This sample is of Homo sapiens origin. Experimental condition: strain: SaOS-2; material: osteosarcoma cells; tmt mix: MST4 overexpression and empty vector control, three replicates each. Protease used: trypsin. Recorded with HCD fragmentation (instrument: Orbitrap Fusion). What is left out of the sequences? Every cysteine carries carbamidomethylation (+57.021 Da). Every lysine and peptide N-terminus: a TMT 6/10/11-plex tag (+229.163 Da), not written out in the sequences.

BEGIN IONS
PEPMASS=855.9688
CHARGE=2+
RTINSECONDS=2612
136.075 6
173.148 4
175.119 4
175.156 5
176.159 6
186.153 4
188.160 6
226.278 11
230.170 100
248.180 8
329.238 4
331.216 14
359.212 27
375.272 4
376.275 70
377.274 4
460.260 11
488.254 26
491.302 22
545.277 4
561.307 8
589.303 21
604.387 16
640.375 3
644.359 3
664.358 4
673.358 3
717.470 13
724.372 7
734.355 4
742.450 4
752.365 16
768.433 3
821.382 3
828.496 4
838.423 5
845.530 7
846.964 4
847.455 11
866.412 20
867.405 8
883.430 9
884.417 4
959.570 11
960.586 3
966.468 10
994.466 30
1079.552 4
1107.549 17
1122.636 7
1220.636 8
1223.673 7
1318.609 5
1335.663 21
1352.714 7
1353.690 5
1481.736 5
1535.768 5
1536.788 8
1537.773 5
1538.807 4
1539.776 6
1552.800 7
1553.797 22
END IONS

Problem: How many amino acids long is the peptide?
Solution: It has 10 residues.

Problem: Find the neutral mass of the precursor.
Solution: That works out to 1709.923 Da: (m/z − 1.00728) × 2.

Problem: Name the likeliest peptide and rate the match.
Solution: EETYNQLLDK
P(correct): 99%

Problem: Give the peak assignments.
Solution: 136.08 = imm. Y; 230.17 = whole tag; 331.22 = a(1); 359.21 = b(1); 376.28 = y(1); 460.26 = a(2); 488.25 = b(2); 491.30 = y(2); 561.31 = a(3); 589.30 = b(3); 604.39 = y(3); 717.47 = y(4); 724.37 = a(4); 734.36 = b(4)-H2O; 752.37 = b(4); 828.50 = y(5)-NH3; 845.53 = y(5); 846.96 = precursor-H2O++; 847.46 = precursor-NH3++; 866.41 = b(5); 959.57 = y(6); 966.47 = a(6); 994.47 = b(6); 1079.55 = a(7); 1107.55 = b(7); 1122.64 = y(7); 1220.64 = b(8); 1223.67 = y(8); 1335.66 = b(9); 1352.71 = y(9)

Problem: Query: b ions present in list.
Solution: b1, b2, b3, b4, b5, b6, b7, b8 and b9.

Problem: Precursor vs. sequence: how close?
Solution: Using the theoretical m/z of 855.9694, one obtains an error of -0.7 ppm.

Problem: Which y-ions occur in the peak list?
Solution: y1, y2, y3, y4, y5, y6, y7, y8 and y9.